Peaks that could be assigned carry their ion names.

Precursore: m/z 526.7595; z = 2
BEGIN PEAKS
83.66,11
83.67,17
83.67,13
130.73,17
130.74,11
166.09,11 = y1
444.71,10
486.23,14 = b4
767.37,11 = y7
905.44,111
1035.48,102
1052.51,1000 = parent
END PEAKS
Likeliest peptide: REAEARSSF, 0.90
PTMs: none; Formula: C43H69N15O16; Error: -0.2 ppm; Intensity explained: 78%; Backbone bonds with an ion: 3 of 8; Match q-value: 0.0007; Taxon: Homo sapiens; Precursor neutral mass: 1051.504 Da; Stretches of unproven order: R1-E2, A3-E4, A5-S8

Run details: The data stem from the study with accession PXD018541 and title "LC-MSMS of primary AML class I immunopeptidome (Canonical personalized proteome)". Sample: Homo sapiens. Sample details: material: xenograft tumor from NSG mouse; clinical group: acute myeloid leukemia; extract: MHC class I peptides. Proteolytic digestion was not part of the sample preparation. Instrument used: Q Exactive HF.